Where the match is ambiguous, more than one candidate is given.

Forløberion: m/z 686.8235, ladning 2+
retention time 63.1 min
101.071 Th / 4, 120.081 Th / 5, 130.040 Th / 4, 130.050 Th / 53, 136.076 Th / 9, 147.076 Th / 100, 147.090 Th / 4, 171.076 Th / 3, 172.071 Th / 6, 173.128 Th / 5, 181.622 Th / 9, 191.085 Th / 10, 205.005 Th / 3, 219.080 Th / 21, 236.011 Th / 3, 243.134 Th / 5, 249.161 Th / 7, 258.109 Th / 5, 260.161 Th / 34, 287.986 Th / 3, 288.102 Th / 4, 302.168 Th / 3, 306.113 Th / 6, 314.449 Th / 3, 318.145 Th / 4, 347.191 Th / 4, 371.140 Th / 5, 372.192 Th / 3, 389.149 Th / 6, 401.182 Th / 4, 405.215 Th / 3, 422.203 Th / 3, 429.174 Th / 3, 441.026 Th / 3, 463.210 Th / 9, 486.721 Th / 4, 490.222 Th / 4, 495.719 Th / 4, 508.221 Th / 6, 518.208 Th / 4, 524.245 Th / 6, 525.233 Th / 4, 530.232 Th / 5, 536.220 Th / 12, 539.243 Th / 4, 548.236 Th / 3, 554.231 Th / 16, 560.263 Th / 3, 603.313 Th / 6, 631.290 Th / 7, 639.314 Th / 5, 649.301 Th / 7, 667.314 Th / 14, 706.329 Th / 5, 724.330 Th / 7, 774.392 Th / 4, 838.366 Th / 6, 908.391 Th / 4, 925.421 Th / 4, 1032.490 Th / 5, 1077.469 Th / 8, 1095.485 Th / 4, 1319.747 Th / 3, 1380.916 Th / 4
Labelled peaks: 147.076 (y1), 260.161 (y2), 347.191 (y3), 706.329 (y7), 219.080 (b2), 306.113 (b3), 554.231 (b5), 667.314 (b6), 724.330 (b7), 838.366 (b8), 925.421 (b9), 130.050 (y1-NH3), 243.134 (y2-NH3), 288.102 (b3-H2O), 389.149 (b4-H2O), 536.220 (b5-H2O), 603.313 (b6-CH4SO), 649.301 (b6-H2O), 908.391 (b9-NH3), 1095.485 (b11-H2O), 191.085 (a2), 639.314 (a6), 172.071 (GN internal), 101.071 (immonium Q), 120.081 (immonium F)
Proposed peptide: M[Oxidation]ASTFIGNSTSIQ, secure, 99%
Mass error: -1.2 ppm | Intensity explained: 66% | Cleavages seen: 10 of 12 | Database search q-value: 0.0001 | Residues the ladder does not order: M1-A2, T4-F5

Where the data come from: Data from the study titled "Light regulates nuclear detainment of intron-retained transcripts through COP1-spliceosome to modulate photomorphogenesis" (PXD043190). In terms of species, the sample is from Arabidopsis thaliana. Sample details: genotype: DCS3 overexpression (HA tag); treatment: immunoprecipitation bait DCS3 (HA tag). Proteolytic enzyme: trypsin. The measurements used Orbitrap Fusion as the mass spectrometer and HCD for fragmentation.